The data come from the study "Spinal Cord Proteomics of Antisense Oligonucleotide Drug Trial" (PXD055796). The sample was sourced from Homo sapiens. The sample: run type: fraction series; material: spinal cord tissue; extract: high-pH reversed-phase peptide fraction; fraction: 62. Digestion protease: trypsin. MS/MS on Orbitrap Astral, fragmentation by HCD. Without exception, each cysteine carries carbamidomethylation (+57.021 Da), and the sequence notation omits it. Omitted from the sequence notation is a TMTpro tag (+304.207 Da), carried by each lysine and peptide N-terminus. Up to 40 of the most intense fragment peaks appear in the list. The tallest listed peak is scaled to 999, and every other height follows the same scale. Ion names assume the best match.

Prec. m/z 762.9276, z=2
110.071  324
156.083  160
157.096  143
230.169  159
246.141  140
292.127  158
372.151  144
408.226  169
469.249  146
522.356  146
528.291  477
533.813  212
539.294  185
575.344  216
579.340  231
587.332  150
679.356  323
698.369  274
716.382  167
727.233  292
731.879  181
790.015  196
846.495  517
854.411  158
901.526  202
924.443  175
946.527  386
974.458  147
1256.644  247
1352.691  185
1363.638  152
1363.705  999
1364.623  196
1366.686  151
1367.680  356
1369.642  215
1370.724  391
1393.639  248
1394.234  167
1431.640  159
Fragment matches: 110.071 -> imm H; 579.340 -> y(5); 679.356 -> b(4); 846.495 -> y(8); 946.527 -> b(7)
ID: STGEPLGHVPAR
P(correct): 0.60
Other possibilities: none of these 0.40
Measured neutral mass: 1523.841 Da